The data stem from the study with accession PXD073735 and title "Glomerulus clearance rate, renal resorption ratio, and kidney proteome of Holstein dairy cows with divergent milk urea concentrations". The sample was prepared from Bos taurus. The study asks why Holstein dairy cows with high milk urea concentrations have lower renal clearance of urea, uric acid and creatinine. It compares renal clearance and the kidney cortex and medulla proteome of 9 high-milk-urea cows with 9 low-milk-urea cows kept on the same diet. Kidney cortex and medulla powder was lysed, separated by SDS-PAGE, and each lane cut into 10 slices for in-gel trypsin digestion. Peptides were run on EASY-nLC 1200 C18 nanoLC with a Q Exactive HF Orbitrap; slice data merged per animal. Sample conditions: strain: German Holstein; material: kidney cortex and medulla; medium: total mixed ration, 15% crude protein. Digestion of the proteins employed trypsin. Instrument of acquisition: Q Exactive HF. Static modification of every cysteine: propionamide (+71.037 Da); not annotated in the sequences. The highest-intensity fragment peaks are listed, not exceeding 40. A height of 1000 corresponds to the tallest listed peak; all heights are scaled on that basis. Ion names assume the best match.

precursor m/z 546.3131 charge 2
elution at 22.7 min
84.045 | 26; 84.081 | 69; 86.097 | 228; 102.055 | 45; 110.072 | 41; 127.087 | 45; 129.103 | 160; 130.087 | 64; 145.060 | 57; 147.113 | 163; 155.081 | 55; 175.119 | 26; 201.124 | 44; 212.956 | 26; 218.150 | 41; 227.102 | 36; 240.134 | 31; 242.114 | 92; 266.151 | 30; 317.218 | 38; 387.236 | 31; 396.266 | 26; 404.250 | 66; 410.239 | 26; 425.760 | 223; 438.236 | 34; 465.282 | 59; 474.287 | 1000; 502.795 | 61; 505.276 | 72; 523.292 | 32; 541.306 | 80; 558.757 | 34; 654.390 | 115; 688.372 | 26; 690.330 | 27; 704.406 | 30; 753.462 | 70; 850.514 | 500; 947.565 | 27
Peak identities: 147.113 (y1), 317.218 (y3), 404.250 (y4), 541.306 (y5), 654.390 (y6), 753.462 (y7), 850.514 (y8), 425.760 (y8^2), 947.565 (y9), 474.287 (y9^2), 502.795 (y10^2), 145.060 (b2), 242.114 (b3), 438.236 (b5), 688.372 (b7), 129.103 (y1-H2O), 130.087 (y1-NH3), 523.292 (y5-H2O), 465.282 (y9-H2O^2), 410.239 (a5), 127.087 (internal-GP-CO), 155.081 (internal-GP), 84.081 (K-NH3 immonium), 86.097 (L/I immonium), 110.072 (H immonium)
Proposed sequence: SGPPVIHSGIK
Chance of being right: 99%
Calculated monoisotopic mass: 1090.6135 Da | Error: -1.7 ppm | Backbone bonds with an ion: 9 of 10 | From protein: Uricase (UOX, Q3MHG7) | Residues: 148-158 | Taxon: Bos taurus | Measured neutral mass: 1090.612 Da